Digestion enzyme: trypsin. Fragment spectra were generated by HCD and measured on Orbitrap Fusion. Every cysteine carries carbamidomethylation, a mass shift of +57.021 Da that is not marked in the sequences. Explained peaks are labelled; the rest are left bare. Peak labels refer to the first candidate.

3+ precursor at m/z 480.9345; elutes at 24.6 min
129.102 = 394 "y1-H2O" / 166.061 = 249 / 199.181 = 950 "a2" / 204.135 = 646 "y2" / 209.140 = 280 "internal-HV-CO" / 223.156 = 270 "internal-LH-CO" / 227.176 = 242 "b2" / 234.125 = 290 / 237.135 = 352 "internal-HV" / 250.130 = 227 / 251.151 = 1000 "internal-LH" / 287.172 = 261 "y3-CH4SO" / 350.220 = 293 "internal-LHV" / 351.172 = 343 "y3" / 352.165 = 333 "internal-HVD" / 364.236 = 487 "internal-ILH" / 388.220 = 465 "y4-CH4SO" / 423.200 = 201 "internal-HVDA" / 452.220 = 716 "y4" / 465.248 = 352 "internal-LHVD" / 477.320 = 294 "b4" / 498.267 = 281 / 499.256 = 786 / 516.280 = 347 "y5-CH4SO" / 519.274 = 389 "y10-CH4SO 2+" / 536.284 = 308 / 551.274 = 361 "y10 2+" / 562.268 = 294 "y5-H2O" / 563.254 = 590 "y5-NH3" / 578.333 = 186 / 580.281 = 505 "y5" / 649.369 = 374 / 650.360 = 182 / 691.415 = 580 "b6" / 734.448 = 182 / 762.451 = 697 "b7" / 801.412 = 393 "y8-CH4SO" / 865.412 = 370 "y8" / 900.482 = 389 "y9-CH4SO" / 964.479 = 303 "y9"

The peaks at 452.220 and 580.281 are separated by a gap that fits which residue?
The gap equals 128.061 and corresponds to glutamine (Q), which has a residue mass of 128.059.

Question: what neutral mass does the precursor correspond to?
From (m/z − 1.00728) × 3 we get 1439.782 Da.

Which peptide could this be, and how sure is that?
IILHVDAVQTM(ox)GK [99%]

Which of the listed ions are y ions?
y2, y3, y4, y5, y8, y9 and y10.

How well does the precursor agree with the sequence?
Theoretical m/z = 480.9342, thus error = +0.7 ppm.

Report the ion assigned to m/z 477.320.
That's b4 at m/z 477.320, in other words the first 4 residues (IILH), charge 1+.